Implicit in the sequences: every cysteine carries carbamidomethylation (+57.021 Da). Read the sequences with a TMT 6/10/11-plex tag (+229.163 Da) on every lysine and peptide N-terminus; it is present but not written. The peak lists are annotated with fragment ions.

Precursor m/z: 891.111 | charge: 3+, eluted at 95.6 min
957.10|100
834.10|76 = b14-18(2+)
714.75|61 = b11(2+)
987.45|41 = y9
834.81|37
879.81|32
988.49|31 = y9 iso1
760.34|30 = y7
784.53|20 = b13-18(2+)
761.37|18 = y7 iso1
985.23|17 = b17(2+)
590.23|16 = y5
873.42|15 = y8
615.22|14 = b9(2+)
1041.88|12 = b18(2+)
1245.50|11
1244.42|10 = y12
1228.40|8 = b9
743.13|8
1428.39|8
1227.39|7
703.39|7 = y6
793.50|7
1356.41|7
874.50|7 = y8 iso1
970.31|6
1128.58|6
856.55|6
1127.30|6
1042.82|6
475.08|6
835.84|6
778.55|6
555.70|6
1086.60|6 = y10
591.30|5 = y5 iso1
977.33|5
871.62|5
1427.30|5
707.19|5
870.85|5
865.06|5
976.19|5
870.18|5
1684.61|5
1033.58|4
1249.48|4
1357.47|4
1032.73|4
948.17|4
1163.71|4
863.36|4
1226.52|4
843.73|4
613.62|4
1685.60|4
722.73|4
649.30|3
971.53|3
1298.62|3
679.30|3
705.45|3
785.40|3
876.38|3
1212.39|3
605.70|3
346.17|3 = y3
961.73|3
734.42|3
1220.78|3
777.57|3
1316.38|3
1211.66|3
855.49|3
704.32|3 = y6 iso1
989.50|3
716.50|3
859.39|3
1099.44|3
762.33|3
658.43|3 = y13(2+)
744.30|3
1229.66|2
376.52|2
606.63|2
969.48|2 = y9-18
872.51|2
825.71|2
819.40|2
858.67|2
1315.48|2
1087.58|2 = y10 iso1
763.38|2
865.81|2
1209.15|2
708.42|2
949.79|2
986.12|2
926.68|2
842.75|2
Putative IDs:
1. EANYYGSLTQAGTVNLGLDENGR (high)
Mods: only the fixed ones
Calculated mass: 2670.3088 Da
Organism: Mus musculus
Measured neutral mass: 2670.311 Da
Order taken from the database: E1-T9, G12-T13, D19-E20, N21-R23

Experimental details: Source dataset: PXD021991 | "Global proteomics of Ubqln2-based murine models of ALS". The study covers Homo sapiens and Mus musculus. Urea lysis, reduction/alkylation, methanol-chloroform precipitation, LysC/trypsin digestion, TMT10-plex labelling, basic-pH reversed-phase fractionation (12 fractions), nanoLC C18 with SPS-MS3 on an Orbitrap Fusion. Sample conditions: material: hippocampus; tmt channels: Ubqln2 knockout and wild type littermates mixed; method: TMT10-plex SPS-MS3, Orbitrap Fusion; fraction: 2. Digested with trypsin. Precursor fragmentation: CID. Expect fragment mass errors of up to 0.5 m/z.